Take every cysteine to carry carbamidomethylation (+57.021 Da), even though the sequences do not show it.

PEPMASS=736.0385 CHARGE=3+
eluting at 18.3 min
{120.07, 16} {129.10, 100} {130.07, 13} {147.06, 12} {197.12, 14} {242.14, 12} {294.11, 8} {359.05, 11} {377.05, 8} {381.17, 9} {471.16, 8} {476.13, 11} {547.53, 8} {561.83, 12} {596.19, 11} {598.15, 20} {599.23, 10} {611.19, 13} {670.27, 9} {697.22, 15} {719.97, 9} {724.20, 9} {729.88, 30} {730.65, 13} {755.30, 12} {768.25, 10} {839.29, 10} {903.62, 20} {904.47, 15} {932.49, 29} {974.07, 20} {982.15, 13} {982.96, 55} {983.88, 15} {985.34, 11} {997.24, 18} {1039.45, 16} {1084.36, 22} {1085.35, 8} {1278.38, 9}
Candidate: KITGPGNFIGHSGTAAVGCSFK
Estimated probability: 99%
Chemical formula: C97H152N28O29S
Mass error: -2.9 ppm
Matched intensity: 70%
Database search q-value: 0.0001
Source protein: FACT complex subunit Ssrp1 (Ssrp, Q05344)
Residues: 325-346
Measured neutral mass: 2205.094 Da
Stretches of unproven order: G4-I9, G13-T14, G18-C19
Marked peaks:
{120.07, 16} [Imm-F] {129.10, 100} [y1-H2O] {130.07, 13} [unassigned] {147.06, 12} [y1] {197.12, 14} [unassigned] {242.14, 12} [b2] {294.11, 8} [y2] {359.05, 11} [unassigned] {377.05, 8} [unassigned] {381.17, 9} [y3] {471.16, 8} [unassigned] {476.13, 11} [unassigned] {547.53, 8} [unassigned] {561.83, 12} [b11²⁺] {596.19, 11} [b12-H2O²⁺] {598.15, 20} [y5] {599.23, 10} [y5 isotope] {611.19, 13} [y12²⁺] {670.27, 9} [unassigned] {697.22, 15} [y6] {719.97, 9} [b15²⁺] {724.20, 9} [unassigned] {729.88, 30} [unassigned] {730.65, 13} [unassigned] {755.30, 12} [b16²⁺] {768.25, 10} [y7] {839.29, 10} [y8] {903.62, 20} [unassigned] {904.47, 15} [unassigned] {932.49, 29} [y19²⁺] {974.07, 20} [y20-H2O²⁺] {982.15, 13} [unassigned] {982.96, 55} [y20²⁺] {983.88, 15} [unassigned] {985.34, 11} [b10] {997.24, 18} [y10] {1039.45, 16} [y21²⁺] {1084.36, 22} [y11] {1085.35, 8} [y11 isotope] {1278.38, 9} [y13]

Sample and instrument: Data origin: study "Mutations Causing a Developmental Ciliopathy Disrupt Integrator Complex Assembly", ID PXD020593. Organisms in this study: Drosophila melanogaster and Homo sapiens. Sample details: strain: S2. For digestion, trypsin was used. Acquisition instrument: Orbitrap Fusion. The fragment scans are low resolution (about ±0.5 m/z).